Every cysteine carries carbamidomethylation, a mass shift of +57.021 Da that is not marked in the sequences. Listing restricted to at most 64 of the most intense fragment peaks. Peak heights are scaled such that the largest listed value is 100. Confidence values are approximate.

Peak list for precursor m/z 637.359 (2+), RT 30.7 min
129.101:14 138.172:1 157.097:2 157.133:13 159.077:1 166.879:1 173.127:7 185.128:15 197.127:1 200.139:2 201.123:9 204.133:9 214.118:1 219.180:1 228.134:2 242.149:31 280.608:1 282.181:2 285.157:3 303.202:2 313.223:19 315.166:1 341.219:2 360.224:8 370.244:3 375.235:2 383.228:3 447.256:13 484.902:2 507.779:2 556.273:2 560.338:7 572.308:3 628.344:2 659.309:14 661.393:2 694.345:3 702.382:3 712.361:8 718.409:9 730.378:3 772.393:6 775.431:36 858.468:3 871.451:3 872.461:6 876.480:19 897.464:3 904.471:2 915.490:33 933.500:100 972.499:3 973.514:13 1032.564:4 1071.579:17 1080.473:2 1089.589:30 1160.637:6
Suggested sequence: LAGVGTGGTLSGVGK (prob. 0.99)
Mods: none | Formula: C54H96N16O19 | Calculated mass: 1272.7038 Da | Intensity explained: 83% | Backbone bonds with an ion: 13 of 14 | Protein's organism: Staphylococcus aureus | Neutral mass: 1272.703 Da
Peak assignments: y11+ 933.500 | y9+ 775.431 | y11-H2O+ 915.490 | b3+ 242.149 | y13+ 1089.589 | y10+ 876.480 | a4+ 313.223 | y13-H2O+ 1071.579 | b2+ 185.128 | y1-H2O+ 129.101 | a2+ 157.133 | y5+ 447.256 | y8+ 718.409 | int LS 201.123 | y2+ 204.133 | y4+ 360.224 | int LS-CO 173.127 | y6+ 560.338 | y14+ 1160.637 | y12+ 1032.564 | y14-NH3++ 572.308 | int AGVG 285.157 | y10-H2O+ 858.468 | int AGV 228.134 | int GV 157.097 | y7+ 661.393 | precursor-H2O++ 628.344 | b4+ 341.219 | y12-H2O++ 507.779 | y3+ 303.202 | int GVGT 315.166 | int GVG 214.118 | int GT 159.077

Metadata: This sample is of Staphylococcus aureus origin. Digestion was done with trypsin. Data acquired on Orbitrap Fusion Lumos.